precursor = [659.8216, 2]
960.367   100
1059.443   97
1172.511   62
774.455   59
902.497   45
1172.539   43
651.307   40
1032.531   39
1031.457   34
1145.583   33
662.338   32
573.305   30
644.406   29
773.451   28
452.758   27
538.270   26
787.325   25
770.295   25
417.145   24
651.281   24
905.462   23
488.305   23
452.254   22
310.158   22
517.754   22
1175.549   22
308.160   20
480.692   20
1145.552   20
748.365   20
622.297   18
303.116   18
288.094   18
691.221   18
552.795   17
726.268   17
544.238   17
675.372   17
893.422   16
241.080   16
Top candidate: [Acetyl]-MNEEEREVLK (prob. 99%)
Mass error: +3.9 ppm
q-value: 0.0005
Precursor neutral mass: 1317.629 Da
Stretches of unproven order: N2-E3
Peak annotations: 488.31 = y4; 644.41 = y5; 773.45 = y6; 902.50 = y7; 1145.58 = y9; 417.15 = b3; 960.37 = b7; 480.69 = b7^2; 1059.44 = b8; 1172.54 = b9; 651.31 = precursor-NH3^2; 544.24 = int EEER

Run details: Sample species: Adineta vaga. Sample details: material: whole animal soluble protein extract. enzyme=trypsin. Acquired on timsTOF Pro.